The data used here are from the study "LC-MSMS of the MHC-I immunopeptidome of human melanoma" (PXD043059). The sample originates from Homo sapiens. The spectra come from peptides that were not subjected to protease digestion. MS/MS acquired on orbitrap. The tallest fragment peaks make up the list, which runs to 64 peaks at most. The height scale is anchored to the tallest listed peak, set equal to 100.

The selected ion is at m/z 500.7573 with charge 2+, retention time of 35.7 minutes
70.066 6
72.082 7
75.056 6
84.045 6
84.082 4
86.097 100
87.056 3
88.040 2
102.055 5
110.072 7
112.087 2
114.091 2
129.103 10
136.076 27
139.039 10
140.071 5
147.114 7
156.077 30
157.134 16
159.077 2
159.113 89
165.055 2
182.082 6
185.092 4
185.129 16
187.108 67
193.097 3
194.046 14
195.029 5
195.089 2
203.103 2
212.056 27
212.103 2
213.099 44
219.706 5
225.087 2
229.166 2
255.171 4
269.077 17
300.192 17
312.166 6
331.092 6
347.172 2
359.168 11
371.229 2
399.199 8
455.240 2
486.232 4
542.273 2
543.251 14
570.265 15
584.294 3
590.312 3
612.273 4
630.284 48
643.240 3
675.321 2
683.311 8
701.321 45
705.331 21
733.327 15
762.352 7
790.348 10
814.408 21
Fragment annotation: y1 = 156.077, y2 = 213.099, y3 = 312.166, y4 = 399.199, y5 = 486.232, y6 = 543.251, y7 = 630.284, y8 = 701.321, y9 = 814.408, b2 = 187.108, b3 = 300.192, b4 = 371.229, y2-H2O = 195.089, y7-H2O = 612.273, y8-H2O = 683.311, a2 = 159.113, IA-CO internal = 157.134, AS internal = 159.077, IA internal = 185.129, Imm-V = 72.082, Imm-L/I = 86.097, Imm-H = 110.072
Putative peptide: SVIASGSSVGH (near certain, 99%)
Formula: C41H69N13O16 | Error: +1.5 ppm | Share of listed intensity explained: 66% | Backbone bonds with an ion: 9 of 10 | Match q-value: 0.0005 | Protein: Histone-arginine methyltransferase CARM1 (CARM1, Q86X55) | Species: Homo sapiens | Residues the ladder does not order: S1-V2